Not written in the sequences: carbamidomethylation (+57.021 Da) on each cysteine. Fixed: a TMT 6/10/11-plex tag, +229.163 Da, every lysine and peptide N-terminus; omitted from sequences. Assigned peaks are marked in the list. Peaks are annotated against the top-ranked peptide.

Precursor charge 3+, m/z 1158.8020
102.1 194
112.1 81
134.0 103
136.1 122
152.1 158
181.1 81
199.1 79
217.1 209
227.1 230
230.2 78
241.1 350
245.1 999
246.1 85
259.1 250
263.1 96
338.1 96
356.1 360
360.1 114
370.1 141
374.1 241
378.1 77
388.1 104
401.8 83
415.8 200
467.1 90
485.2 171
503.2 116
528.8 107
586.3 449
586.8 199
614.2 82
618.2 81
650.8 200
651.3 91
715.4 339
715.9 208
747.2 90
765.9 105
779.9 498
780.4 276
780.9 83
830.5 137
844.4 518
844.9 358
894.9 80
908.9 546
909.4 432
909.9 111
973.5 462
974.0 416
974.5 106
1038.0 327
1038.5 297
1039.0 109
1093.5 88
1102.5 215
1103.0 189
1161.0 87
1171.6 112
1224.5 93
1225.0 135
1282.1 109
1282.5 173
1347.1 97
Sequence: not identified

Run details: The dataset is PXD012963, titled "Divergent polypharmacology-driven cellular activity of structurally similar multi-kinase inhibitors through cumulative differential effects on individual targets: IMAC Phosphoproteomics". The sample is from Homo sapiens. Acquisition was done on Q Exactive. Expect fragment mass errors of up to 0.5 m/z.